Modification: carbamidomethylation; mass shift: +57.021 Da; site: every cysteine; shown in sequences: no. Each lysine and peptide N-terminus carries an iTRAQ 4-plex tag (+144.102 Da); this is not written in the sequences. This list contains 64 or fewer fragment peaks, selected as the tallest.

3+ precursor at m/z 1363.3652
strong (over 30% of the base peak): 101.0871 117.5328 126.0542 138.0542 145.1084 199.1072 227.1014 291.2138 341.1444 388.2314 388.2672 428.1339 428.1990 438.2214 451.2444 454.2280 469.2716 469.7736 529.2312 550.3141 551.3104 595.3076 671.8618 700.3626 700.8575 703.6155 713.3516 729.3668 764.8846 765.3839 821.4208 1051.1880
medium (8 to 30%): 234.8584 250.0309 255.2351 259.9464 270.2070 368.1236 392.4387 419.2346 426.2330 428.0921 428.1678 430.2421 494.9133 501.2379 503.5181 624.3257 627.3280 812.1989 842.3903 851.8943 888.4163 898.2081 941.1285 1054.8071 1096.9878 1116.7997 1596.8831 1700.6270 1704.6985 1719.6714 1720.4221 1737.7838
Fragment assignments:
b11(2+)+i 765.38
b11(2+) 764.88
y3 550.31
y1 291.21
int PEN 341.14
y2 451.24
b10(2+) 729.37
int IPEN 454.23
intact tag 145.11
y5(2+) 469.27
int PPLTAD 595.31
b3 529.23
b5 713.35
b12(2+) 821.42
b9(2+) 671.86
y9(2+) 700.36
a3 501.24
b6 842.39
Candidates:
#1 SHCIAEVEKDAIPENLPPLTADFAEDKDVCK (prob. 90%)
Formula: C167[13C]12H287N43[15N]4O57S2; Precursor mass error: +0.2 ppm; Backbone bonds with an ion: 12 of 30; Protein: Albumin (ALB, P02769); Protein positions: 310-340; Protein's organism: Bos taurus; Observed mass: 4087.074 Da

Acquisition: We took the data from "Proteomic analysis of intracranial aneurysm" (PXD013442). Derived from Homo sapiens. Recorded for this sample: material: brain vessel tissue; groups in itraq mix: control and three intracranial aneurysm subgroups (pooled). Cleaved with trypsin. The fragmentation method was HCD, and the measurements were made on LTQ Orbitrap.